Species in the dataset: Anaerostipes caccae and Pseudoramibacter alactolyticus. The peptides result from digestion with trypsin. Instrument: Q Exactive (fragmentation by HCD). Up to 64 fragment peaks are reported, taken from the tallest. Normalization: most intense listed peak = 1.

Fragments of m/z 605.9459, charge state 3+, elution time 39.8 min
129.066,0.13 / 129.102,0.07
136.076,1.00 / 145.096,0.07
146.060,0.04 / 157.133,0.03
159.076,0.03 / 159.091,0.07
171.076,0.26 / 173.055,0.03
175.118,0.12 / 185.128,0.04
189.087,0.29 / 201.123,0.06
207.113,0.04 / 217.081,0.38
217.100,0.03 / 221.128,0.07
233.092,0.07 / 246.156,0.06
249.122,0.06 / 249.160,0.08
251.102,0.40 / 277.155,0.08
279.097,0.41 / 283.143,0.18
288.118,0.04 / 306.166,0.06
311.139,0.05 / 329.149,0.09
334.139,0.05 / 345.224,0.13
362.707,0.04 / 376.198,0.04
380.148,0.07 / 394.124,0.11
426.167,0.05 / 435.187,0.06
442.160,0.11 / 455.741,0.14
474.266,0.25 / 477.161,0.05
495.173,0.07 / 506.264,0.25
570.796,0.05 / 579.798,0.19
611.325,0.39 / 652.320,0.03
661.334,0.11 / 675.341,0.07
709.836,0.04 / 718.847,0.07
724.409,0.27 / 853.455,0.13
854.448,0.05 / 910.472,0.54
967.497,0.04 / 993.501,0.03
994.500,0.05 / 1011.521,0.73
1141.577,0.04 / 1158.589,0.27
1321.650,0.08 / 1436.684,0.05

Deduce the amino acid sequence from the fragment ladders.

Precursor neutral mass is 1814.816 Da (m/z 605.9459, charge state 3+).

The y-ion series, read from the C-terminus, with a start of 19.018 (water plus a proton):
y1 175.118: +156.100 = R
y2 246.156: +71.038 = A
y3 345.224: +99.068 = V
y4 474.266: +129.042 = E
y5 611.325: +137.059 = H
y6 724.409: +113.084 = L/I
y7 853.455: +129.046 = E
y8 910.472: +57.017 = G
y9 1011.521: +101.049 = T
y10 1158.589: +147.068 = F
y11 1321.650: +163.061 = Y
y12 1436.684: +115.034 = D
Mass difference, last y ion to MH+: 379.14 = a gap, left open

Take a proton (1.007) as the start and read the b series from the N-terminus:
b2 217.081: +216.074 = a gap that could be D + T, or E + S
b3 380.148: +163.067 = Y
b4 495.173: +115.025 = D

Reading, N- to C-terminus: <216.074>YDYFTGELHEVAR (unresolved stretches are given as masses). Leu and Ile weigh the same, so both are written L.

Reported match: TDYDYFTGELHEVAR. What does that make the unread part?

The gap of 216.074 is TD, calculated 216.075.
The peptide's calculated mass is 1814.811 Da.

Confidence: very strong
Marked peaks: imm(Y) (136.076), internal TG (159.076), y1 (175.118), a2 (189.087), b2 (217.081), internal FT-CO (221.128), y2 (246.156), internal FT (249.122), internal DY-CO (251.102), internal DY (279.097), internal YF-CO (283.143), internal TGE (288.118), y5++ (306.166), internal YF (311.139), y3 (345.224), y6++ (362.707), b3 (380.148), internal DYD (394.124), internal DYF (426.167), internal FTGE (435.187), internal YDY (442.160), y8++ (455.741), y4 (474.266), b4-H2O (477.161), b4 (495.173), y9++ (506.264), y10-H2O++ (570.796), y10++ (579.798), y5 (611.325), y11-H2O++ (652.320), y11++ (661.334), y12-H2O++ (709.836), y12++ (718.847), y6 (724.409), y7 (853.455), y8 (910.472), y9-H2O (993.501), y9-NH3 (994.500), y9 (1011.521), y10 (1158.589), y11 (1321.650), y12 (1436.684)